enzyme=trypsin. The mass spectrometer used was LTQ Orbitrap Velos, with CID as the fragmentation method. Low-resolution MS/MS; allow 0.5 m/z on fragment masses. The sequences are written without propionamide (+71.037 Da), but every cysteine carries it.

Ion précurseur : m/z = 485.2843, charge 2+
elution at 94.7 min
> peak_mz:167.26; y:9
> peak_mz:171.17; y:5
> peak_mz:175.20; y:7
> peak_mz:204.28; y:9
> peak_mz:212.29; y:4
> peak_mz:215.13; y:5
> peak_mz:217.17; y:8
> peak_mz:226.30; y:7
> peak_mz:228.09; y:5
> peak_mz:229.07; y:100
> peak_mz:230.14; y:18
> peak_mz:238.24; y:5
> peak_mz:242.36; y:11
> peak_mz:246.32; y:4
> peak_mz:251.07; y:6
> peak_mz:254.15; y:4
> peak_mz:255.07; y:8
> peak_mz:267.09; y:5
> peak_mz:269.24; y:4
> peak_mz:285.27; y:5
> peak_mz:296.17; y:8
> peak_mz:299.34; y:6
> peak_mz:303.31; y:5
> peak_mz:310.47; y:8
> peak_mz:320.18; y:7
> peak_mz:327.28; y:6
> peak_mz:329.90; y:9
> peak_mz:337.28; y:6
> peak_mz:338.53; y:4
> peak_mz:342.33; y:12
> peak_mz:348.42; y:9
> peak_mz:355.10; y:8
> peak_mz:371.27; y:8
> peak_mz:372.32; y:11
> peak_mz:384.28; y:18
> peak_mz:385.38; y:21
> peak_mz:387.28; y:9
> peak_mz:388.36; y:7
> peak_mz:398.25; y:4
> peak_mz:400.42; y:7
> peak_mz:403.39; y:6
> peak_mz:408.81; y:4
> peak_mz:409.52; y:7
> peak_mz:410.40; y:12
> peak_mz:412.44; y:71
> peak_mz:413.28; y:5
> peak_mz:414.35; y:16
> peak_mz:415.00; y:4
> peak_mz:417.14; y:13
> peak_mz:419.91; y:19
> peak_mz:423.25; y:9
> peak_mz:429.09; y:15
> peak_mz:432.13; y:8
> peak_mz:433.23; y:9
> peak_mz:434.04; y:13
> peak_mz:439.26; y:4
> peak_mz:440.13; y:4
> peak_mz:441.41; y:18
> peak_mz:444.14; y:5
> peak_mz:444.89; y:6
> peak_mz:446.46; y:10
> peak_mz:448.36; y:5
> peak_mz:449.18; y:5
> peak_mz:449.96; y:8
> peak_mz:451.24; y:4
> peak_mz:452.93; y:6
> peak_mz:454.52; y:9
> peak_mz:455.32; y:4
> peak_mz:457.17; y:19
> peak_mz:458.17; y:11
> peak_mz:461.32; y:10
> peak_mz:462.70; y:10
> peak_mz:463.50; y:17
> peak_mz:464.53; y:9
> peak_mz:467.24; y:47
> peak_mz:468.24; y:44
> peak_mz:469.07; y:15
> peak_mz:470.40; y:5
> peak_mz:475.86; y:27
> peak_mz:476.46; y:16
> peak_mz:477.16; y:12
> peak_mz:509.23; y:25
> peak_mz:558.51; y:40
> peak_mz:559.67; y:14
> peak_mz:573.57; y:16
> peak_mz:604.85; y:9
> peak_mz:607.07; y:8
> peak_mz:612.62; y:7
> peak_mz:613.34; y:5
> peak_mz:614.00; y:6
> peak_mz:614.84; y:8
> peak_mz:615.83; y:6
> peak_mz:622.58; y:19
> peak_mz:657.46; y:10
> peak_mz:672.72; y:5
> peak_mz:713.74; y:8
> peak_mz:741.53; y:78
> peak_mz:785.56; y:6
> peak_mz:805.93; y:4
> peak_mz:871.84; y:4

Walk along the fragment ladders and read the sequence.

The neutral mass of the precursor (m/z 485.2843, 2+) is 968.554 Da.

y ladder from the C-terminus, baseline water + proton = 19.018:
y2 229.07: +210.05 = a gap, perhaps L/I + P
y3 342.33: +113.26 = L/I
y4 457.17: +114.84 = D
y5 558.51: +101.34 = T
y6 657.46: +98.95 = V
Gap between the last y ion and the whole peptide (MH+): 312.10 = a mass that would fit R + R

b series, read from the N-terminus, beginning at a proton (1.007):
b2 171.17: +170.16 = a gap, perhaps A + V, or G + L/I
b3 242.36: +71.19 = A
b5 412.44: +170.08 = a gap, perhaps A + V, or G + L/I
b(n) 741.53: +329.09 = residues left unassigned
Difference between MH+ less water and the last b ion: 210.02 = a gap, perhaps L/I + P

The complement of y 657.46 lies 70.75 from b 242.36: A

From these steps alone: <170.16>AAVTDL<210.05>. Any L could be I.

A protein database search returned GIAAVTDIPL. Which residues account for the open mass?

- GI: calculated 170.106, observed 170.16
- PL: calculated 210.137, observed 210.05
The whole peptide comes to 968.554 Da, against 968.554 measured.

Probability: 0.99
Peak annotations:
229.07 y2+
741.53 b8+
412.44 b5+
558.51 y5+
457.17 y4+
476.46 prec-H2O++
559.67 y5+ iso1
342.33 y3+
242.36 b3+
657.46 y6+
413.28 b5+ iso1
171.17 b2+
285.27 a4+